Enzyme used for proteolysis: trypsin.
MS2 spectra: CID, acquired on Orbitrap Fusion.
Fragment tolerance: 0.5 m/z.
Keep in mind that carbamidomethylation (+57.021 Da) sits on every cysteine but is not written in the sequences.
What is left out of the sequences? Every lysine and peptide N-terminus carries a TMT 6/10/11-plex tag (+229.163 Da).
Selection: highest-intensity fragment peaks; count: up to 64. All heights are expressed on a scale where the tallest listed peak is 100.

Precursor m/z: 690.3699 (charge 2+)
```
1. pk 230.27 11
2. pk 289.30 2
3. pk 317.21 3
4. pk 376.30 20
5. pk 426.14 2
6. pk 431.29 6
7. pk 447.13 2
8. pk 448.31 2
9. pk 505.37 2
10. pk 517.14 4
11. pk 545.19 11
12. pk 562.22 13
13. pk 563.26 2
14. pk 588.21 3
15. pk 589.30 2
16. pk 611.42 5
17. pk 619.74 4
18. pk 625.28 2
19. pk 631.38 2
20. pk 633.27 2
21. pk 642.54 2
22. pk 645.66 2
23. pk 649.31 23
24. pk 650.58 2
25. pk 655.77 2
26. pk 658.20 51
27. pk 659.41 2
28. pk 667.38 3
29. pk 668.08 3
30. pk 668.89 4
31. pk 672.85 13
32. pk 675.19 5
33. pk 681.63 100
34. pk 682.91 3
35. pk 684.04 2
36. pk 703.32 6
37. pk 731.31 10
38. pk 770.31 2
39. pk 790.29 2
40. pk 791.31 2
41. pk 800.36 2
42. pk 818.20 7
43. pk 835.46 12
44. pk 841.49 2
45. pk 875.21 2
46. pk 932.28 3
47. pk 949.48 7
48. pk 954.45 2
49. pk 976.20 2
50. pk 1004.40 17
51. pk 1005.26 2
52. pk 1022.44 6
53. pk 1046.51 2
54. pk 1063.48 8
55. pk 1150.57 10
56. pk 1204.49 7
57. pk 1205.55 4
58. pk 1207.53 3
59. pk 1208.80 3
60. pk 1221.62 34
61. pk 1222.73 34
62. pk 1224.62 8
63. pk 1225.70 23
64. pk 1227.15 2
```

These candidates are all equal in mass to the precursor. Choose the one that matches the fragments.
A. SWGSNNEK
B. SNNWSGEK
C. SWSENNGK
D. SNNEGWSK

(B)
Ion types: b and y; matched: 7 for A, 14 for B, 5 for C and 10 for D.

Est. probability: 99%
Fragment annotation: b1 at 317.21 | y1 at 376.30 | b2 at 431.29 | y2 at 505.37 | b3 at 545.19 | y3 at 562.22 | y3 M+1 at 563.26 | y4 at 649.31 | prec-H2O^2+ at 681.63 | a4 at 703.32 | b4 at 731.31 | a5 at 790.29 | b5-H2O at 800.36 | b5 at 818.20 | y5 at 835.46 | y6 at 949.48 | b7 at 1004.40 | b7 M+1 at 1005.26 | y7 at 1063.48